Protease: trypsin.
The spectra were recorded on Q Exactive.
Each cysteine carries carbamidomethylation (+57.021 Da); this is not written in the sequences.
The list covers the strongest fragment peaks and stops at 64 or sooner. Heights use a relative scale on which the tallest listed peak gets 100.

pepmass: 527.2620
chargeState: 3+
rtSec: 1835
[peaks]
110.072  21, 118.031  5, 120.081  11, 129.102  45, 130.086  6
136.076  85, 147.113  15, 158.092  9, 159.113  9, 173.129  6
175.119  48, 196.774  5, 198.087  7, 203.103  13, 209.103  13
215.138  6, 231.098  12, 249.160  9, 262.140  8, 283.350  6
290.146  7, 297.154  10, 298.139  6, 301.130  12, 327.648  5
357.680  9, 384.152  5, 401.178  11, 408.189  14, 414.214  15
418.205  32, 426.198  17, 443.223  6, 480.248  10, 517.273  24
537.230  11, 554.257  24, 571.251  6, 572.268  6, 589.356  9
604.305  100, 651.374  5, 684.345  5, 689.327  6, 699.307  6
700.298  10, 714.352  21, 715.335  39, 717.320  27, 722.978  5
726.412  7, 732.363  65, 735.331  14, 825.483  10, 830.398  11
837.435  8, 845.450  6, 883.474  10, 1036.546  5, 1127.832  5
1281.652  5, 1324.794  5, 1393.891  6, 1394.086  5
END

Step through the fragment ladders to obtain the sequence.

Converting the precursor at m/z 527.2620 (3+) to neutral mass gives 1578.764 Da.

y series, read from the C-terminus, starting from water plus a proton (19.018):
y1 175.119: +156.101 = R
y2 290.146: +115.027 = D
y3 418.205: +128.059 = Q
y4 517.273: +99.068 = V
y5 604.305: +87.032 = S
y6 732.363: +128.058 = Q
y7 845.450: +113.087 = L/I
Step from the last y ion to MH+: 734.32 = a gap (residues unknown)

b series read N-terminus first; origin at a proton (1.007):
b(n) 572.268: +571.261 = a gap (residues unknown)
b(n) 735.331: +163.063 = Y

That gives <571.261>YLQSVQDR; these steps do not settle the rest. Leu and Ile weigh the same, so both are written L.

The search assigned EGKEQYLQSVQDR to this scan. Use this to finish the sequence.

The gap of 571.261 is EGKEQ, calculated 571.260.
Total: 1578.764 Da calculated, 1578.764 Da from the precursor.

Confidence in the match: confident, 99%
Fragment annotation: 604.31 (y5); 136.08 (Imm-Y); 732.36 (y6); 175.12 (y1); 715.34 (y6-NH3); 418.21 (y3); 717.32 (b6-H2O); 554.26 (b5-H2O); 517.27 (y4); 714.35 (y6-H2O); 426.20 (b4-H2O); 735.33 (b6); 830.40 (b7-H2O); 401.18 (y3-NH3); 297.15 (b3-H2O); 158.09 (y1-NH3); 357.68 (y6-H2O++); 290.15 (y2); 443.22 (internal GKEQ); 572.27 (b5); 298.14 (b3-NH3); 845.45 (y7)